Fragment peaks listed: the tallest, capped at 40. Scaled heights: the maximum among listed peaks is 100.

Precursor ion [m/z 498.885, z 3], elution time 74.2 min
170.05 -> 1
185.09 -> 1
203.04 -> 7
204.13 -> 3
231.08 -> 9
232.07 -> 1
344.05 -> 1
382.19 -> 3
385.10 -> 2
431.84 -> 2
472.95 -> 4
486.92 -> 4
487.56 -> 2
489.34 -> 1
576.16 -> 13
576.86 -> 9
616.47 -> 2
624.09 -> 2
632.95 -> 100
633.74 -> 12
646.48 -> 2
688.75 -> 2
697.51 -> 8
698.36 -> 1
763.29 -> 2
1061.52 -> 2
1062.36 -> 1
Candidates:
1. TELC[+57.0215]EVFC[+57.0215]HN[+0.9840]GK - 0.95
PTMs: carbamidomethylation on C4, carbamidomethylation on C8 and deamidation on N10; Matched intensity: 74%; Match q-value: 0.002; Source protein: Glutathione hydrolase (GGT1, A0A8P0P4U8); Species: Canis lupus; Order not fixed by the main ion series: C4-V6, C8-N10, G11-K12
Annotated peaks: 203.04 = a2; 231.08 = b2; 382.19 = y6^2+; 576.16 = y9^2+; 616.47 = y5; 632.95 = y10^2+; 646.48 = b10^2+; 697.51 = y11^2+; 763.29 = y6

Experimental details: The sample was obtained from Canis lupus familiaris. Sample conditions: strain: MDCK; material: extracellular vesicles from conditioned medium; medium: MEM with 5% exosome-depleted FBS; extract: ultracentrifugation pellet, tryptic digest. Protease used: trypsin. Run on LTQ Orbitrap Elite. Fragment masses are of low resolution, good to about 0.5 m/z.